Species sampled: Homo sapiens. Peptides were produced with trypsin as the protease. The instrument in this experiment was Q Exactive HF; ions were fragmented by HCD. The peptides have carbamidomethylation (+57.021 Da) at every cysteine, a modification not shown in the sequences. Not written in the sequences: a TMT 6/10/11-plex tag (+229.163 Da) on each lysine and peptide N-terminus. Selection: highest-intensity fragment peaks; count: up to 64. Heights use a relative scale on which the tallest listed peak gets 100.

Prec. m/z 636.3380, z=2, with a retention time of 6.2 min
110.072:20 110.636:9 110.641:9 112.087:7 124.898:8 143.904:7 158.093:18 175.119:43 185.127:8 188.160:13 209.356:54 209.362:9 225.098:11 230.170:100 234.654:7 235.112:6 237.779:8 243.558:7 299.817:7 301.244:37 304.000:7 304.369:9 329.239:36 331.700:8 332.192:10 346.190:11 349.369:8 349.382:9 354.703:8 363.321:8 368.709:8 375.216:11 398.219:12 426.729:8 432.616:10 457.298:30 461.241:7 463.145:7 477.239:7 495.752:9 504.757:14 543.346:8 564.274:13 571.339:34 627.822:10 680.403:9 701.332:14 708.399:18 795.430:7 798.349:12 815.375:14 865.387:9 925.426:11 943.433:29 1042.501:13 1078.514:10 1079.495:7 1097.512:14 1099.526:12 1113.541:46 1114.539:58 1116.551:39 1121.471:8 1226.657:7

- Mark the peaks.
  y1 at 175.119 | y5 at 477.239 | y6 at 564.274 | y7 at 701.332 | y8 at 815.375 | y9 at 943.433 | b1 at 329.239 | b2 at 457.298 | b3 at 571.339 | b4 at 708.399 | b5 at 795.430 | b5 2+ at 398.219 | b6 2+ at 426.729 | y1-NH3 at 158.093 | y8-NH3 at 798.349 | y9-H2O at 925.426 | b7-H2O 2+ at 461.241 | b8-H2O 2+ at 504.757 | a1 at 301.244 | a3 at 543.346 | a4 at 680.403 | p-NH3 2+ at 627.822 | immonium H at 110.072 | immonium R-NH3 at 112.087 | tag ion at 230.170

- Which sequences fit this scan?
  VQNHSGSSAR
Chance of being right: 0.99

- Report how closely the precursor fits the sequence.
  Since the calculated m/z is 636.3363, the error works out to +2.6 ppm.

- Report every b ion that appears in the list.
  b1, b2, b3, b4, b5 and b6.